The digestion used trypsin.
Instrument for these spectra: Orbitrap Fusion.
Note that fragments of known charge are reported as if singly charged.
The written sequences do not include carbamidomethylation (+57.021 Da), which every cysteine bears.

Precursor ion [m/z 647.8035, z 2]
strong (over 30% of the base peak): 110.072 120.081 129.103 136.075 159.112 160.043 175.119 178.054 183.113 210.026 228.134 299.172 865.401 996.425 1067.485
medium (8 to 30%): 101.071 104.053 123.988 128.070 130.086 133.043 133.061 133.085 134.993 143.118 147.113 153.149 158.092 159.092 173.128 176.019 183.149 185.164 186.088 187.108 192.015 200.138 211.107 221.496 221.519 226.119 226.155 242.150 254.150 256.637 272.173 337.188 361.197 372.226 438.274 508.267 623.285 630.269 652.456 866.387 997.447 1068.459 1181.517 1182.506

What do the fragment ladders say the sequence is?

Precursor record: m/z 647.8035 | charge 2+ | neutral mass 1293.592 Da.

y series, read from the C-terminus, beginning at water plus a proton (19.018):
y1 175.119: +156.101 = R
y2 361.197: +186.078 = W
y3 508.267: +147.070 = F
y4 623.285: +115.018 = D
y6 865.401: +242.116 = maybe E + L/I, or N + Q; order not shown
y7 996.425: +131.024 = M
y9 1181.517: +185.092 = maybe A + N, or G + Q; order not shown
Whole peptide (MH+) minus the last y ion: 113.08 = L/I

b series, read from the N-terminus, starting from a proton (1.007):
b2 228.134: +227.127 = maybe A + R, or L/I + N, or Q + V; order not shown
b3 299.172: +71.038 = A

From b 228.134, y 1181.517 and the neutral mass: 114.04 = N

Putting the steps together: LNAM[242.116 Da]DFWR. This is not a full sequence. I and L are not distinguished.

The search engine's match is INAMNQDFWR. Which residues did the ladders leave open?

NQ weighs 242.102, for the gap of 242.116.
Whole peptide: calculated 1293.592 Da, measured 1293.592.

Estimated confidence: high
What each peak is: [(101.071, "immonium Q"), (104.053, "immonium M"), (120.081, "immonium F"), (158.092, "y1-NH3"), (159.092, "immonium W"), (175.119, "y1"), (200.138, "a2"), (211.107, "b2-NH3"), (228.134, "b2"), (299.172, "b3"), (361.197, "y2"), (508.267, "y3"), (623.285, "y4"), (865.401, "y6"), (996.425, "y7"), (1067.485, "y8"), (1181.517, "y9")]